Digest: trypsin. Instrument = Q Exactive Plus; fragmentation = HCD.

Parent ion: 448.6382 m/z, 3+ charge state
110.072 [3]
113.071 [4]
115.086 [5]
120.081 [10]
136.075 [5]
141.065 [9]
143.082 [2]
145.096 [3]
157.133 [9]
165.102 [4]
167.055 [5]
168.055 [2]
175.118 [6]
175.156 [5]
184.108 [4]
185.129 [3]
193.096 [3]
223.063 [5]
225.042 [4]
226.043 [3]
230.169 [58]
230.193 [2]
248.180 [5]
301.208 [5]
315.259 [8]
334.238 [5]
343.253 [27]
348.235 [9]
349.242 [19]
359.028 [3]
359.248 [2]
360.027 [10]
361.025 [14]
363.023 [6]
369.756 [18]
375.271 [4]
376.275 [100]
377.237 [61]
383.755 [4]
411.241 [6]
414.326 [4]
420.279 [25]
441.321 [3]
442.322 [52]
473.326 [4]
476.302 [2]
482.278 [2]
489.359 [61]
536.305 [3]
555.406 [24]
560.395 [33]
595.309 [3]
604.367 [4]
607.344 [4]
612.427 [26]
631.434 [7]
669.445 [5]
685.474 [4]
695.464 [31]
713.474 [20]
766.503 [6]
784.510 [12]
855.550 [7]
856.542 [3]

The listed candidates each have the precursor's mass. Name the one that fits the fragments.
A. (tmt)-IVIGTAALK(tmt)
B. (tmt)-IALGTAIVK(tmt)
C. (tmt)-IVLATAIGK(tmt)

Best fit: A
Series b and y, matched ions: 11 for A, 2 for B and 4 for C.

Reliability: secure, 99%
Ions assigned: y1 at 376.275, y2 at 489.359, y3 at 560.395, y4 at 631.434, b1 at 343.253, b2 at 442.322, b3 at 555.406, b4 at 612.427, b5 at 713.474, b6 at 784.510, b7 at 855.550, y1-NH3 at 359.248, b5-H2O at 695.464, b6-H2O at 766.503, a1 at 315.259, a2 at 414.326, a5 at 685.474, int(AA-CO) at 115.086, int(AA) at 143.082, int(AL-CO) at 157.133, int(AL) at 185.129, tag ion at 230.169